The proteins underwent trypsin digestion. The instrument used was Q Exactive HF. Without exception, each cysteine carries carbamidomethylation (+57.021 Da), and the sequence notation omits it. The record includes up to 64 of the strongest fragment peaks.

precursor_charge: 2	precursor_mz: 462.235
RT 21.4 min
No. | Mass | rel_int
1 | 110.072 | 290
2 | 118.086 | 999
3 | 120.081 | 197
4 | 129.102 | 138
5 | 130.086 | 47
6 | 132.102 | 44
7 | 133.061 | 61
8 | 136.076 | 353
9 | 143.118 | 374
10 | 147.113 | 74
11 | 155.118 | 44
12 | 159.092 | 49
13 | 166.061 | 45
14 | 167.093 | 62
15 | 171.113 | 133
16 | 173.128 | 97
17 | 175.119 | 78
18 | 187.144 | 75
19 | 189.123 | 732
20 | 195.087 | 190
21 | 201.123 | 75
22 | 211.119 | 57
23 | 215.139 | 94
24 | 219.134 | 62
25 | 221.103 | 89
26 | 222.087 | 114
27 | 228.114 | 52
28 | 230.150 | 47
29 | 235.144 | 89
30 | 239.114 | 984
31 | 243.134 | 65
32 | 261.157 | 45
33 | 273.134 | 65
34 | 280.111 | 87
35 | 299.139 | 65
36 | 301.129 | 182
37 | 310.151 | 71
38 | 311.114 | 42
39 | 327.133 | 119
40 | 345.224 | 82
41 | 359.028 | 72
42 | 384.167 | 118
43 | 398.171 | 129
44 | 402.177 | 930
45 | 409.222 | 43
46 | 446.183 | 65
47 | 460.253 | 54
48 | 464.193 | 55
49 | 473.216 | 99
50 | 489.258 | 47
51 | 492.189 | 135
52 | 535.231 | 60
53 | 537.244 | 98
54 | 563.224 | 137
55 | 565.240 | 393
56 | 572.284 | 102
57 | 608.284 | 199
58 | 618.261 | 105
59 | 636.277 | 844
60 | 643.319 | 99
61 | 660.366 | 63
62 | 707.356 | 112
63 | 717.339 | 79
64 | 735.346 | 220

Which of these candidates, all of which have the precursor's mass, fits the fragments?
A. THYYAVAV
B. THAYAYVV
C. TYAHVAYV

The answer is A. Matches among the b and y ions: 7 for A, 4 for B and 4 for C.

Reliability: high, 99%
Annotation: y1 118.09; b2 239.11; b3 402.18; b5 636.28; y2 189.12; b4 565.24; Imm-Y 136.08; Imm-H 110.07; b6 735.35; a5 608.28; int(HY) 301.13; y2-H2O 171.11; int(YYA) 398.17; int(YY) 327.13; b3-H2O 384.17; a6 707.36; b5-H2O 618.26; a4 537.24; b2-H2O 221.10; b6-H2O 717.34; int(YY-CO) 299.14; int(HY-CO) 273.13; int(HYYA) 535.23; a2 211.12; int(HYY) 464.19